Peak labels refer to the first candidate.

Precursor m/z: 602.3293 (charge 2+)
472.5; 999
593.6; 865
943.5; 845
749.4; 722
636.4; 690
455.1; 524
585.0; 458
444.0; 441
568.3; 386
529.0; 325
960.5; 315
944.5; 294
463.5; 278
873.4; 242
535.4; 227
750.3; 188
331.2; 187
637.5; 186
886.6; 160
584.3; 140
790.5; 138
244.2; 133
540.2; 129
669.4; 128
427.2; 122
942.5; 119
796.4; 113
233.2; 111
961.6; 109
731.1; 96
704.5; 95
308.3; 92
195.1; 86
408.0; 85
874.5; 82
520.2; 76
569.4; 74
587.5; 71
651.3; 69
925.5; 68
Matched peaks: y2 (244.2), y3 (331.2), y5 (535.4), y6 (636.4), y7 (749.4), y8 (886.6), y8^2 (444.0), y9 (943.5), y9^2 (472.5), y10^2 (529.0), b5 (568.3), b6 (669.4), b8 (873.4), b9 (960.5), y9-H2O (925.5), b6-H2O (651.3), b9-H2O (942.5), a2 (233.2), a4 (427.2), precursor-H2O^2 (593.6), b5 13C (569.4), y6 13C (637.5), y7 13C (750.3), b8 13C (874.5), y9 13C (944.5), b9 13C (961.6)
Proposed peptide: FLGHLTGFSPK - secure
Chemical formula: C58H86N14O14; Theoretical neutral mass: 1202.6448 Da; Precursor mass error: -0.6 ppm; Intensity explained: 77%; Observed mass: 1202.644 Da; Residues the ladder does not order: G7-F8, P10-K11

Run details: This sample is of Oryza sativa origin. Experimental condition: material: undifferentiated cultured cells; extract: tryptic digest. The proteins had been digested by trypsin. The peptides were measured on LTQ Orbitrap. Low-resolution MS/MS; allow 0.5 m/z on fragment masses.